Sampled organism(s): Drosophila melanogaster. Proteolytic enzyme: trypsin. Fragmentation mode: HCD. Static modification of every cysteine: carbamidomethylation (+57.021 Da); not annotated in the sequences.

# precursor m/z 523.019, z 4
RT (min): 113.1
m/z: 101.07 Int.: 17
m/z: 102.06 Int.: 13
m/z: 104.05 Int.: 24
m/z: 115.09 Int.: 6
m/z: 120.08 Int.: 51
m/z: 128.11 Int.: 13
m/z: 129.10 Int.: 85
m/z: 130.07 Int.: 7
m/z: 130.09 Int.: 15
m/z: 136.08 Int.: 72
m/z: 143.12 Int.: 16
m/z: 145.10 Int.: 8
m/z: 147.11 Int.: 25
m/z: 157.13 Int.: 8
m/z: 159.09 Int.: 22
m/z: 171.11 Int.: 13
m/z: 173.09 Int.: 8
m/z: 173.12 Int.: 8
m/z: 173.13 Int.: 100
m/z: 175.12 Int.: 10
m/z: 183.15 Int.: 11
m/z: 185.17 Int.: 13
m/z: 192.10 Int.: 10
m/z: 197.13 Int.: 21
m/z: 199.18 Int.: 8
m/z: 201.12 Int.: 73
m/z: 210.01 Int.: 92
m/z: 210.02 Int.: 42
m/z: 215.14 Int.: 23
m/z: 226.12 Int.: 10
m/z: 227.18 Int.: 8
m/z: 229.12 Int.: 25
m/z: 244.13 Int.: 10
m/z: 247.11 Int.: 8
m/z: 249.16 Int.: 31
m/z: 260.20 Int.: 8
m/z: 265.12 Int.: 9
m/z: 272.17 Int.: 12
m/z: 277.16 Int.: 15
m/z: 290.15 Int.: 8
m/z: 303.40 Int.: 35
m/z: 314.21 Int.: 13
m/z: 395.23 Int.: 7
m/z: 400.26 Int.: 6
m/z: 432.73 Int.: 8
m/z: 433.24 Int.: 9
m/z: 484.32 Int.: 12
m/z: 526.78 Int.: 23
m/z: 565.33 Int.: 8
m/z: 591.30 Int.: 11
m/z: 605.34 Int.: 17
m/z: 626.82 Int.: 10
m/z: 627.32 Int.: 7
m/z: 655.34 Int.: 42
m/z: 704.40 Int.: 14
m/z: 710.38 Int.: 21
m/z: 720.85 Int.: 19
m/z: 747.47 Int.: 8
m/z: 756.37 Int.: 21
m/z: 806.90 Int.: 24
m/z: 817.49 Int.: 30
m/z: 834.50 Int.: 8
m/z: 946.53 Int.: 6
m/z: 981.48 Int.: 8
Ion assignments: 175.12 (y1 +R), 272.17 (y2 +P), 710.38 (y6), 526.78 (y8++ +WR), 591.30 (y9++ +E), 626.82 (y10++ +A), 655.34 (y11++ +G), 720.85 (y12++ +M), 756.37 (y13++ +A), 806.90 (y14++ +T), 201.12 (b2 +TV), 314.21 (b3 +L), 173.13 (a2), 145.10 (int(TA-CO)), 173.09 (int(TA)), 247.11 (int(YT-H2O)), 249.16 (int(LY-CO)), 265.12 (int(YT)), 277.16 (int(LY)), 102.06 (imm. E), 104.05 (imm. M), 120.08 (imm. F), 136.08 (imm. Y), 159.09 (imm. W)
What it could be:
  TVLYTAMGAEWRPFGHPR [confident]
Monoisotopic mass: 2088.0363 Da | Bonds covered: 12 of 17 | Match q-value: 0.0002
Another precursor seems to contribute: VELVMVDLK, charge 2, m/z 523.30; its peaks: 147.11 (y1), 229.12 (b2), 260.20 (y2), 605.34 (y5), 704.40 (y6), 817.49 (y7), 946.53 (y8)